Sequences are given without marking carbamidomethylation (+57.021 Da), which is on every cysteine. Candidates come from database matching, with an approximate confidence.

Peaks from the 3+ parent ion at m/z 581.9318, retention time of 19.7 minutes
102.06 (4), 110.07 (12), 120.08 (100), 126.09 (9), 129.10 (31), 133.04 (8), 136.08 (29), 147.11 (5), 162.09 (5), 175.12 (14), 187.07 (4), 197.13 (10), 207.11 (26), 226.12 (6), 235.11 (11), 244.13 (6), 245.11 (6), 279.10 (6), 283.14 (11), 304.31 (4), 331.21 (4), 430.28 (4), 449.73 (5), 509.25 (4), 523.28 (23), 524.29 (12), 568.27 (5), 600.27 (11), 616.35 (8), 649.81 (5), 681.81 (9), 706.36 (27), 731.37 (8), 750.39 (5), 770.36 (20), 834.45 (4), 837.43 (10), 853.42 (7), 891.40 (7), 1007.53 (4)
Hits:
- FSFYDADKPM[+15.9949]YTSR (highly likely)
Modifications: oxidation on M10; Chemical formula: C79H110N18O25S; Theoretical neutral mass: 1742.7610 Da; Error: +7.2 ppm; Share of listed intensity explained: 58%; Stretches of unproven order: F1-S2, D5-D7, P9-S13
Explained peaks:
120.08	imm F
136.08	imm Y
175.12	y1
187.07	internal DA
207.11	a2
235.11	b2
244.13	internal DK
279.10	internal YD
449.73	y7²⁺
568.27	y10-CH4SO²⁺
600.27	y10²⁺
649.81	y11-CH4SO²⁺
681.81	y11²⁺
706.36	y6-CH4SO
770.36	y6
834.45	y7-CH4SO

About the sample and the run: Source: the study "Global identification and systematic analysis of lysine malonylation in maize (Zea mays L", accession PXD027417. The analysed material came from Zea mays. Sample details: strain: Qingnong-11; material: young leaves; time: four-leaf stage; setting: greenhouse, 25 °C; extract: anti-malonyllysine antibody enrichment of tryptic peptides. Enzyme used for proteolysis: trypsin. The instrument in this experiment was Q Exactive Plus; ions were fragmented by HCD.